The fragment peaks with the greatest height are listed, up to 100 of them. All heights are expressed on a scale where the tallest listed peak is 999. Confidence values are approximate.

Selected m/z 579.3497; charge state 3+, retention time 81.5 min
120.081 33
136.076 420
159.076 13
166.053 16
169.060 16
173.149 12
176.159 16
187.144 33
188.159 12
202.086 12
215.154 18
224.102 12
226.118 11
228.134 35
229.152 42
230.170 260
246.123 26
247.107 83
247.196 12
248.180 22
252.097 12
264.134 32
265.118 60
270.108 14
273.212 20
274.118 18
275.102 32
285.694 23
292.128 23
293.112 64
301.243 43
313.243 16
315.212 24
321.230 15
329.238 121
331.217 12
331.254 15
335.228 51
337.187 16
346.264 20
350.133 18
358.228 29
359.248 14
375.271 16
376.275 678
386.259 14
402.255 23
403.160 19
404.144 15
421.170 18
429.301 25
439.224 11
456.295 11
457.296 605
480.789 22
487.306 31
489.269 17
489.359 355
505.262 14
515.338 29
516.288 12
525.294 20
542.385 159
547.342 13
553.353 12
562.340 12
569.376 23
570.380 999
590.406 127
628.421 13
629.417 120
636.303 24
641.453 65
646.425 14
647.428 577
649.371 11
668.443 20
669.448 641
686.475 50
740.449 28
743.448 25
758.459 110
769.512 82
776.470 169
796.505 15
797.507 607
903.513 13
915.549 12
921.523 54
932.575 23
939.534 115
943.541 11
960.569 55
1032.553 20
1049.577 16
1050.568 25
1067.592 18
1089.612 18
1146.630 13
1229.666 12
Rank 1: [+229.1629]-VQLVQYEGTLK[+229.1629] [0.99]
Formula: C74[13C]8H136N16[15N]2O22 | Bonds covered: 10 of 10 | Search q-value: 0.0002 | From protein: FAD synthase (Flad1, Q9VYI5) | Protein positions: 177-187 | Neutral mass: 1735.027 Da | Residues the ladder does not order: none
Peak annotations: immonium Y 136.076 | int. GT 159.076 | int. VQ 228.134 | cleaved tag 230.170 | int. QY-CO 264.134 | int. YE-CO 265.118 | int. YE-H2O 275.102 | int. QY 292.128 | int. YE 293.112 | a1 301.243 | y4-H2O^2 315.212 | b1 329.238 | int. YEG 350.133 | y1-NH3 359.248 | y1 376.275 | int. QYE-H2O 403.160 | int. QYE 421.170 | a2 429.301 | b2 457.296 | y2 489.359 | y7-H2O^2 525.294 | a3 542.385 | b3-NH3 553.353 | b3 570.380 | y3 590.406 | y4-H2O 629.417 | a4 641.453 | y4 647.428 | b4 669.448 | y5-H2O 758.459 | a5 769.512 | y5 776.470 | b5 797.507 | y6-H2O 921.523 | a6 932.575 | y6 939.534 | b6-NH3 943.541 | b6 960.569 | y7-H2O 1049.577 | y7-NH3 1050.568 | y7 1067.592 | b7 1089.612 | b8 1146.630 | b9-H2O 1229.666

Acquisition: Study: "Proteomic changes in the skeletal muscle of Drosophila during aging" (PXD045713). The biological material was derived from Drosophila melanogaster. Conditions of this sample: run type: fraction series; strain: w1118; material: thorax (skeletal muscle), male; mixed conditions: age 1 week and 8 weeks; fraction: 1. Digestion of the proteins employed trypsin. Instrument = Orbitrap Fusion; fragmentation = HCD.